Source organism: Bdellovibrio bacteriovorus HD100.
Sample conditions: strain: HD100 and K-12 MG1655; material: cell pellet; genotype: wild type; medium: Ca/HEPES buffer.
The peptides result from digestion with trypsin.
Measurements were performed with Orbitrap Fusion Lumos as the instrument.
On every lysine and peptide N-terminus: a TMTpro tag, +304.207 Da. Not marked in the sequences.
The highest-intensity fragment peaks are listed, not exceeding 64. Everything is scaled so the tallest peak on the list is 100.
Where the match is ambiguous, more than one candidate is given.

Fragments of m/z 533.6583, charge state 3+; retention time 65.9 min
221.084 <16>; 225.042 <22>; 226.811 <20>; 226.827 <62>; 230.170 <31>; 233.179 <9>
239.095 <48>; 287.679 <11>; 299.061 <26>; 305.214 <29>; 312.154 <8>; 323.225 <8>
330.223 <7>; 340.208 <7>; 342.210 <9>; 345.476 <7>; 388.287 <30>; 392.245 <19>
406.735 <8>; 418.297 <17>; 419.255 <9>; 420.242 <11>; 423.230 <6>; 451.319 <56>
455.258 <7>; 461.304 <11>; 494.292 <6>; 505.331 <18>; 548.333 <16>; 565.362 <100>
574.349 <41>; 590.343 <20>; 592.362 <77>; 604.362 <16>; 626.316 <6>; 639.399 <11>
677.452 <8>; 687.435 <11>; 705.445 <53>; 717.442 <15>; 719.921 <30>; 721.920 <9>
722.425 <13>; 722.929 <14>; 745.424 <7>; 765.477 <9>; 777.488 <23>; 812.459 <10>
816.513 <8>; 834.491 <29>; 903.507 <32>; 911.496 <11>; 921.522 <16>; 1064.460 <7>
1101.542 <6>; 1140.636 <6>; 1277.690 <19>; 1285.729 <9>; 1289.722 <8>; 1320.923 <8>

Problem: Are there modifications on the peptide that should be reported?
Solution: No, none to report.

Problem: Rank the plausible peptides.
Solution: SISLESINK (very strong)

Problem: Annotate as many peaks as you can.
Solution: whole tag (305.21); b(1)+ (392.25); y(1)+ (451.32); b(2)+ (505.33); y(2)-NH3+ (548.33); y(2)+ (565.36); b(3)-H2O+ (574.35); b(3)+ (592.36); y(8)++ (604.36); a(4)+ (677.45); b(4)-H2O+ (687.44); b(4)+ (705.45); y(4)+ (765.48); b(5)+ (834.49); b(6)-H2O+ (903.51); b(6)+ (921.52)

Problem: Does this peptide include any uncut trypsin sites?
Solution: Missed cleavages: none.